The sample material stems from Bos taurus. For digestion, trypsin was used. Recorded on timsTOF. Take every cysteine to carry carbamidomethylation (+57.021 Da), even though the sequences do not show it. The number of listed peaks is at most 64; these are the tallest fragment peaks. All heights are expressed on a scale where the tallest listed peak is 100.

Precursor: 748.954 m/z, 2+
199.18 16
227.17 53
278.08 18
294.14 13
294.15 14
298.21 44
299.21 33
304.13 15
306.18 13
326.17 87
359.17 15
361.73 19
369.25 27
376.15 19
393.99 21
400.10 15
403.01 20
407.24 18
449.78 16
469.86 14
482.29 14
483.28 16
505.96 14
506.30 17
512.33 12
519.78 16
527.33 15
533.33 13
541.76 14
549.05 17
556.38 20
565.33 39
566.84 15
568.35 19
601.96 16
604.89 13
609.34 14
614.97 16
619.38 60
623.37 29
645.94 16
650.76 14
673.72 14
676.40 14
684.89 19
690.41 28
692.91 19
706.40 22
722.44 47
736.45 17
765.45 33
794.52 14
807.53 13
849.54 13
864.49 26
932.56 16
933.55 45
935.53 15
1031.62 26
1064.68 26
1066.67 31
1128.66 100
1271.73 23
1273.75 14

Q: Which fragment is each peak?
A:
294.14,y2+
407.24,y3+
506.30,y4+
619.38,y5+
690.41,y6+
932.56,y8+
1031.62,y9+
1128.66,y10+
227.17,b2+
298.21,b3+
369.25,b4+
676.40,b7-H2O+
199.18,a2+
623.37,int. PVELAL

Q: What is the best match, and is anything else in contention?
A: ILAAPVELALVIM(+15.99)K
Probability: 0.99
Runners-up: none

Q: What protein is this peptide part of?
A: UDP-glucose ceramide glucosyltransferase-like 1 (UGGT1, A0AAA9TE87), residues 334 to 347.

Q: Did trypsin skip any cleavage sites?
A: The peptide contains none.

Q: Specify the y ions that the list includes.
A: y2, y3, y4, y5, y6, y8, y9 and y10.